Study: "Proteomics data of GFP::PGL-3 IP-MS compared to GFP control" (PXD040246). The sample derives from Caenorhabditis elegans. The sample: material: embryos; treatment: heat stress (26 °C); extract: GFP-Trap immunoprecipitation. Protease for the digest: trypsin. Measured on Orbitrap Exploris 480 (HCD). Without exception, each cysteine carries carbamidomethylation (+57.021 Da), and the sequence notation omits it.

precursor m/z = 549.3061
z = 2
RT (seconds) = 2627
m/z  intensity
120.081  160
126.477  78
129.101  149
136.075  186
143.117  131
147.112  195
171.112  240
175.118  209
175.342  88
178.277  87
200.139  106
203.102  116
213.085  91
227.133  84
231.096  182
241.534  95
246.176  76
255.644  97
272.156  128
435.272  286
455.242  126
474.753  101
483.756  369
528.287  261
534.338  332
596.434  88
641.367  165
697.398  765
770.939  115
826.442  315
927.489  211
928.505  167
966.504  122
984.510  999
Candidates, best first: {"IGTEYVFLR": 0.90}
PTMs: none
Elemental formula: C52H80N12O14
Precursor error: +5.4 ppm
Source protein: Myosin motor domain-containing protein (hum-4, Q20456)
Order not fixed by the main ion series: F7-L8
Assignments: 120.081 = immonium F, 136.075 = immonium Y, 143.117 = a2, 171.112 = b2, 175.118 = y1, 203.102 = int TE-CO, 213.085 = int TE-H2O, 231.096 = int TE, 272.156 = b3, 435.272 = y3, 455.242 = y7-H2O^2, 483.756 = y8-H2O^2, 534.338 = y4, 697.398 = y5, 826.442 = y6, 927.489 = y7, 966.504 = y8-H2O, 984.510 = y8